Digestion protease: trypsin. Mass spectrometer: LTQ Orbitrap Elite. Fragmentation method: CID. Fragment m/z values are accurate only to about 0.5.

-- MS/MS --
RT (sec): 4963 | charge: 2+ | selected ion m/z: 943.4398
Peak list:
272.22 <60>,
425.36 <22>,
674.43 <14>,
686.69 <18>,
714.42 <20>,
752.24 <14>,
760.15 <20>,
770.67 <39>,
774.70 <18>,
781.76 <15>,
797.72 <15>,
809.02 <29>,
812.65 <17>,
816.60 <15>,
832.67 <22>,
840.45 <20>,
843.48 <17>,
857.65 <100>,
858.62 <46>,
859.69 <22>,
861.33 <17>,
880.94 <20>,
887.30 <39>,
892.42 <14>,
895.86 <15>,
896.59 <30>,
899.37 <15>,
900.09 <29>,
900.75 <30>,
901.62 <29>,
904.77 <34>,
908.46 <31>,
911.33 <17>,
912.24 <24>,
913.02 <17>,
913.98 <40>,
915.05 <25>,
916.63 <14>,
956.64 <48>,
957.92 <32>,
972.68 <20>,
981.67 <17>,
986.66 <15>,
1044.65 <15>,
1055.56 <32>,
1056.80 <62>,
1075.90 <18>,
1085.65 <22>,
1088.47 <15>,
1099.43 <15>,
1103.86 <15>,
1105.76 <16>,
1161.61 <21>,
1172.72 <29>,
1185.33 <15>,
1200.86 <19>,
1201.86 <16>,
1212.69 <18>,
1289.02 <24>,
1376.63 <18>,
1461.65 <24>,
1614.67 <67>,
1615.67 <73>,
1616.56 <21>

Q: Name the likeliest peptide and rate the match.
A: {"IPDVSSDEELDGELDPR": "99%"}

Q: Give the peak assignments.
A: 272.22 -> y2, 1172.72 -> y10, 1461.65 -> y13, 887.30 -> y16++, 425.36 -> b4, 714.42 -> b7, 843.48 -> b8, 1085.65 -> b10, 1614.67 -> b15, 1615.67 -> b15 M+1

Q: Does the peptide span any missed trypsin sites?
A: No, none.